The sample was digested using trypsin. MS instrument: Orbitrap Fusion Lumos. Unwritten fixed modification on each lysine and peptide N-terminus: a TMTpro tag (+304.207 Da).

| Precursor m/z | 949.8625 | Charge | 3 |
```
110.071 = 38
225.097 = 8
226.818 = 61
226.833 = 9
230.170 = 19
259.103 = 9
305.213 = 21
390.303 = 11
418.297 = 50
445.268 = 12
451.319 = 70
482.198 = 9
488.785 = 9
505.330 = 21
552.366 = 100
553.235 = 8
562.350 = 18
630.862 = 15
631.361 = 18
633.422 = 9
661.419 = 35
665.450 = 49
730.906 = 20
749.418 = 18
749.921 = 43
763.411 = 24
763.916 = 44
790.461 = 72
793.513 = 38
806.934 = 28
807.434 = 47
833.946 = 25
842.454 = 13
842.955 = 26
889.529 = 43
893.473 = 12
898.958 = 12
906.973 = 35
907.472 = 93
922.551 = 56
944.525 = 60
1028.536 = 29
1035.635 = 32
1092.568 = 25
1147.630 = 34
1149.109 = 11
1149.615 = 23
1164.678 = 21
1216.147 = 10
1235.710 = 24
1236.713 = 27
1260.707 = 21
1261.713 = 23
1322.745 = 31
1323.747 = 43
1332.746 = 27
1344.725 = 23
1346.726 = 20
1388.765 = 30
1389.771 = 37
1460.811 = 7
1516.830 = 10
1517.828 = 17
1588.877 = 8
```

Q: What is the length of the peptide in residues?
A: 22 residues.

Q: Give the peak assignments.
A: 451.319 = y1 +K, 552.366 = y2 +T, 665.450 = y3 +L, 793.513 = y4 +Q, 922.551 = y5 +E, 1035.635 = y6 +I, 1164.678 = y7 +E, 1235.710 = y8 +A, 1322.745 = y9 +S, 1516.830 = y11 +GH, 418.297 = b1 +L, 505.330 = b2 +S, 562.350 = b3 +G, 661.419 = b4 +V, 790.461 = b5 +E, 889.529 = b6 +V, 1147.630 = b9 +SGN, 1260.707 = b10 +L, 1388.765 = b12 +AG, 763.411 = b13^2 +H, 806.934 = b14^2 +S, 842.454 = b15^2 +A, 906.973 = b16^2 +E, 833.946 = b15-NH3^2, 390.303 = a1, 633.422 = a4, 225.097 = int HS, 259.103 = int SGN, 110.071 = immonium H, 305.213 = cleaved tag, 763.916 = b13^2 13C, 807.434 = b14^2 13C, 842.955 = b15^2 13C, 1236.713 = y8 13C, 1261.713 = b10 13C, 1323.747 = y9 13C, 1389.771 = b12 13C, 1517.828 = y11 13C

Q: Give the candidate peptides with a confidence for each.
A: LSGVEVSGNLAGHSAEIEQLTK
Reliability: 99%

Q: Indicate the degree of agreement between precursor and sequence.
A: That is an error of +0.8 ppm, since the calculated m/z is 949.8618.